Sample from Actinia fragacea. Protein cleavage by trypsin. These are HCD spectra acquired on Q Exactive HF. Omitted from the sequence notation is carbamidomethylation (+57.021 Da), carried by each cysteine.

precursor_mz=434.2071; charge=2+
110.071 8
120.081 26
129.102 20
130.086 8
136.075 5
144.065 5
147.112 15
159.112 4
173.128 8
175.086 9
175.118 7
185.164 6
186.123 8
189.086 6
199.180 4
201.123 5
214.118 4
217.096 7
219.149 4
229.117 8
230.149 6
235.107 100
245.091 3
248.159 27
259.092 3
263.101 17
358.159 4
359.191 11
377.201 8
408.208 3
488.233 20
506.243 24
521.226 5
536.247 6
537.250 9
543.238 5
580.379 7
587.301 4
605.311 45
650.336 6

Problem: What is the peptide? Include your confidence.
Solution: DFVEETK 99%

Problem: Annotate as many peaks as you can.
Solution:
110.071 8 ?
120.081 26 imm F
129.102 20 y1-H2O+
130.086 8 y1-NH3+
136.075 5 ?
144.065 5 ?
147.112 15 y1+
159.112 4 ?
173.128 8 ?
175.086 9 ?
175.118 7 ?
185.164 6 ?
186.123 8 ?
189.086 6 ?
199.180 4 ?
201.123 5 internal VE-CO
214.118 4 ?
217.096 7 ?
219.149 4 ?
229.117 8 internal VE
230.149 6 y2-H2O+
235.107 100 a2+
245.091 3 b2-H2O+
248.159 27 y2+
259.092 3 internal EE
263.101 17 b2+
358.159 4 internal VEE
359.191 11 y3-H2O+
377.201 8 y3+
408.208 3 ?
488.233 20 y4-H2O+
506.243 24 y4+
521.226 5 ?
536.247 6 ?
537.250 9 ?
543.238 5 ?
580.379 7 ?
587.301 4 y5-H2O+
605.311 45 y5+
650.336 6 ?

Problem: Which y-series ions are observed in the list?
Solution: y1, y2, y3, y4 and y5.

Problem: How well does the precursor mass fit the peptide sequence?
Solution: Against the calculated m/z of 434.2084, the error is -2.9 ppm.

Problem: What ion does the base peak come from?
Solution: For m/z 235.107, the assignment is a2+: the first 2 residues (DF), charge 1+, minus CO.